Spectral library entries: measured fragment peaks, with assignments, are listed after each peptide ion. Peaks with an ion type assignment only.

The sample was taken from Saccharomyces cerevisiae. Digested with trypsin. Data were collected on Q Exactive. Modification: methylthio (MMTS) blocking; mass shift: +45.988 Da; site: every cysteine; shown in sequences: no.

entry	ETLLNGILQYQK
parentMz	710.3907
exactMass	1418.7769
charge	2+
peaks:
(129.102 999) (y1-18)
(136.075 41) (imm(Y))
(147.113 126) (y1)
(203.102 100) (a2)
(213.087 328) (b2-18)
(231.098 164) (b2)
(258.145 94) (y2-17)
(275.172 110) (y2)
(285.156 83) (LNG internal)
(326.171 460) (b3-18)
(344.182 140) (b3)
(438.235 287) (y3)
(554.283 611) (b5-17)
(566.295 254) (y4)
(679.379 373) (y5)
(849.484 435) (y7)
(946.499 182) (y8-17)
(963.523 788) (y8)
(1076.615 375) (y9)
Est. probability: 0.90

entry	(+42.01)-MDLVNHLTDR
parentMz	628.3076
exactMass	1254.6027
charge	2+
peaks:
(104.052 109) (imm(M))
(110.071 100) (imm(H))
(112.086 30) (imm(R-17))
(146.063 202) (a1)
(158.091 22) (y1-17)
(185.164 41) (LV-28 internal)
(201.123 86) (DL-28 internal)
(213.159 21) (LV internal)
(229.118 63) (DL internal)
(252.110 67) (NH internal)
(289.086 431) (b2)
(321.172 56) (y5^2)
(351.175 27) (VNH internal)
(365.194 33) (NHL internal)
(369.679 28) (y6-17^2)
(374.175 222) (a3)
(378.193 90) (y6^2)
(391.195 217) (y3)
(402.170 371) (b3)
(419.215 35) (y7-17^2)
(427.729 41) (y7^2)
(475.760 49) (y8-17^2)
(504.277 267) (y4)
(641.336 381) (y5)
(738.358 163) (y6-17)
(755.379 999) (y6)
(865.423 87) (b7)
Est. probability: 0.99

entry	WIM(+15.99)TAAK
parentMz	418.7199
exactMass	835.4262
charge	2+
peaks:
(129.101 616) (y1-18)
(147.112 318) (y1)
(159.091 999) (imm(W))
(218.152 204) (y2)
(244.130 31) (TAA internal)
(272.176 651) (a2)
(289.186 121) (y3)
(300.171 45) (b2)
(302.116 30) (M(+15.99)TA-18 internal)
(320.129 86) (M(+15.99)TA internal)
(344.161 38) (IM(+15.99)T-18 internal)
(362.175 36) (IM(+15.99)T internal)
(372.226 46) (y4-18)
(390.230 244) (y4)
(410.206 406) (p-17^2)
(473.273 464) (y5-64)
(537.270 544) (y5)
(586.356 591) (y6-64)
(650.355 741) (y6)
Est. probability: 0.99

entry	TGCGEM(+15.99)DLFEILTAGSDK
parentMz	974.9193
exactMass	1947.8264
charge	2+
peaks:
(129.101 94) (y1-18)
(159.077 166) (b2)
(308.074 44) (b3)
(334.107 47) (GEM(+15.99) internal)
(336.070 72) (CGE internal)
(349.172 99) (y3)
(365.095 62) (b4)
(376.153 40) (M(+15.99)DL internal)
(388.182 38) (y4-18)
(390.200 34) (LFE internal)
(406.194 365) (y4)
(449.132 51) (GEM(+15.99)D internal)
(477.231 393) (y5)
(483.105 43) (CGEM(+15.99) internal)
(494.139 93) (b5)
(560.267 60) (y6-18)
(578.279 647) (y6)
(623.156 68) (b6-18)
(691.360 626) (y7)
(738.190 108) (b7-18)
(756.204 167) (b7)
(804.443 413) (y8)
(851.271 106) (b8-18)
(869.286 77) (b8)
(915.487 79) (y9-18)
(933.491 615) (y9)
(942.928 97) (p-64^2)
(998.337 59) (b9-18)
(1016.364 45) (b9)
(1080.559 999) (y10)
(1127.383 60) (b10-18)
(1145.399 91) (b10)
(1193.649 299) (y11)
(1240.479 37) (b11-18)
(1290.648 40) (y12-18)
(1308.668 450) (y12)
(1391.709 216) (y13-64)
(1455.704 206) (y13)
(1520.760 50) (y14-64)
(1641.785 56) (y15)
Est. probability: 0.99

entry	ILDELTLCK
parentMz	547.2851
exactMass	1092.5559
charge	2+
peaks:
(147.112 50) (y1)
(199.180 611) (a2)
(215.139 45) (LT internal)
(227.175 155) (b2)
(229.116 28) (LD internal)
(243.135 13) (EL internal)
(245.077 82) (DE internal)
(296.110 150) (y2)
(342.202 34) (b3)
(358.160 103) (LDE internal)
(409.198 362) (y3)
(459.209 143) (DELT internal)
(510.241 192) (y4)
(623.327 139) (y5)
(752.368 174) (y6)
(849.382 54) (y7-18)
(867.395 999) (y7)
(980.480 509) (y8)
Est. probability: 0.99